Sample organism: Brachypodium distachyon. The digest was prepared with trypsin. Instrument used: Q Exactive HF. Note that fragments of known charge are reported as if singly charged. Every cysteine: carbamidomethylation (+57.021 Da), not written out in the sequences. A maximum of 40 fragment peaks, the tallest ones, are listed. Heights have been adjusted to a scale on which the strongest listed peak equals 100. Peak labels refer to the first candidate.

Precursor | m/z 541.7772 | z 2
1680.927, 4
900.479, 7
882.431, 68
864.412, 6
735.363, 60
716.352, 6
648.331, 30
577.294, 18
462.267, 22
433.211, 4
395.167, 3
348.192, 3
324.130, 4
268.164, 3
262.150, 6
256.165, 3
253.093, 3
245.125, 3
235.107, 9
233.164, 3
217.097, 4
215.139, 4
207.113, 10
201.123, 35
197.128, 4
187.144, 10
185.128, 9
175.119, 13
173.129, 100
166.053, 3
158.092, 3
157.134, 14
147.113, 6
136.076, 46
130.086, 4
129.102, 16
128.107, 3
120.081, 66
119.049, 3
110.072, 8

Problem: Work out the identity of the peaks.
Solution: 175.119 is y1; 262.150 is y2; 462.267 is y4; 577.294 is y5; 648.331 is y6; 735.363 is y7; 882.431 is y8; 201.123 is b2; 348.192 is b3; 158.092 is y1-NH3; 245.125 is y2-NH3; 864.412 is y8-H2O; 173.129 is a2; 207.113 is internal FS-CO; 217.097 is internal FS-H2O; 235.107 is internal FS; 120.081 is imm(F)

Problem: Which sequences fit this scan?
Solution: SLFSADSISR, probability 99%

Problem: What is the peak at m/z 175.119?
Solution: Ion y1 is the peak at m/z 175.119: the last residue (R), charge 1+.

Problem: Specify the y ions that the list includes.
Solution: y1, y2, y4, y5, y6, y7 and y8.

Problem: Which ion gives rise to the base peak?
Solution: That's a2 at m/z 173.129, in other words the first 2 residues (SL), charge 1+, minus CO.